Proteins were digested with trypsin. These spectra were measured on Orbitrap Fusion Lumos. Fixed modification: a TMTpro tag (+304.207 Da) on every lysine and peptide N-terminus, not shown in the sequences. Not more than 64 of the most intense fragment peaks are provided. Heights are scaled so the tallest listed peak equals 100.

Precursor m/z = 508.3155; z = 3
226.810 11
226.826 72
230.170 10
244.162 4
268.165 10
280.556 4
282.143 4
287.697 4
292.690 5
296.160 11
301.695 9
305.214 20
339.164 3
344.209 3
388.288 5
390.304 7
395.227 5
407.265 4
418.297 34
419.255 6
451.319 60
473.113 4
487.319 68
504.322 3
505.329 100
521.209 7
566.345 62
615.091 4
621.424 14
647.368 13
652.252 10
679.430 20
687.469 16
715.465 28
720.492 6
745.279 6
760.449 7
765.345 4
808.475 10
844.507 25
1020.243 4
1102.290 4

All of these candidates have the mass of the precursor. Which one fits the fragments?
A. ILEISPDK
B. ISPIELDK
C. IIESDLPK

Best fit: B
Matched b and y ions: 3 for A, 8 for B and 2 for C.

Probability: 99%
Annotation: 305.214 (tag ion) | 390.304 (a1) | 418.297 (b1) | 451.319 (y1) | 487.319 (b2-H2O) | 505.329 (b2) | 566.345 (y2) | 679.430 (y3) | 687.469 (a4) | 715.465 (b4) | 808.475 (y4) | 844.507 (b5)